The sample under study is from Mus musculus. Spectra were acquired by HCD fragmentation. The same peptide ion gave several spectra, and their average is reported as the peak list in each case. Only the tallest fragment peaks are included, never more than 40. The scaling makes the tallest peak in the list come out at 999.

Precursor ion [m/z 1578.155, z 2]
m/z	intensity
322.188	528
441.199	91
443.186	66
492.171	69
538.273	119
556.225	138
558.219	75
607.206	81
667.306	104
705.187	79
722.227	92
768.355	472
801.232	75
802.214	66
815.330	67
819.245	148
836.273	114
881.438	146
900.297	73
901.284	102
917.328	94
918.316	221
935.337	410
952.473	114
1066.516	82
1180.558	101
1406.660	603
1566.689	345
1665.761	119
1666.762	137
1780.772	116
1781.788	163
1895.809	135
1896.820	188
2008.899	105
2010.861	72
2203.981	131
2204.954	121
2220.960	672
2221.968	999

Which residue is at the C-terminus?
R, arginine.

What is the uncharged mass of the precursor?
First m/z − 1.00728, then × 2: 3154.295 Da.

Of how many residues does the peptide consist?
Residues: 27.

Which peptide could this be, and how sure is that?
DDFDNDNVPDIDDVC(cam)PENNAITETDFR
Probability correct: 99%

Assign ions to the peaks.
2221.968,y19+ 13C
2220.960,y19+
1406.660,y12+
322.188,y2+
768.355,y6+
935.337,b8+
1566.689,y13+
918.316,b8-NH3+
1896.820,y16+ 13C
1781.788,y15+ 13C
819.245,b7-NH3+
881.438,y7+
556.225,internal PDIDD
1666.762,y14+ 13C
1895.809,y16+
1665.761,y14+
1780.772,y15+
836.273,b7+
952.473,y8+
2008.899,y17+
667.306,y5+
1180.558,y10+
917.328,b8-H2O+
722.227,b6+
441.199,internal PDID
1066.516,y9+
607.206,b5+
492.171,internal DFDN
443.186,internal NDNV

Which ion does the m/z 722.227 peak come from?
The signal at m/z 722.227 is annotated b6+: the first 6 residues (DDFDND), charge 1+.